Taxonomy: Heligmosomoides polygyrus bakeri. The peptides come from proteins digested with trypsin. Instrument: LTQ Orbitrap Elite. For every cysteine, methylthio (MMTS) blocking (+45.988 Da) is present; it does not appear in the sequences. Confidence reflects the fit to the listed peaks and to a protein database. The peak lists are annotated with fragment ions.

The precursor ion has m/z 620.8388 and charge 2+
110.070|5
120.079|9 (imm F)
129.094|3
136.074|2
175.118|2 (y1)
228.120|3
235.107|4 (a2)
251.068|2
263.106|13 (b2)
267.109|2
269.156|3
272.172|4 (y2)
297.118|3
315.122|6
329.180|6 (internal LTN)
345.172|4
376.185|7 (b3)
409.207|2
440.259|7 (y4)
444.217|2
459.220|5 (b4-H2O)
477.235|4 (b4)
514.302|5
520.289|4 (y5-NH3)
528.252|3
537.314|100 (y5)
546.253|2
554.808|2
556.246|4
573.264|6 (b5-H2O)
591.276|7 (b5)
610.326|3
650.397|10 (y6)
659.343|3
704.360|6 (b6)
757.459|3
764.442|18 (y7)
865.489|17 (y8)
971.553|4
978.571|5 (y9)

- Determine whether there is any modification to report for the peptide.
  Negative.

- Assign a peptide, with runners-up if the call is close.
  FDLTNIPPAPR
Certainty: 99%

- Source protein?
  Heat shock protein 70 (HPBE_LOCUS7142, A0A183FJF4), residues 511 to 521; number of other genes with the same peptide: 1.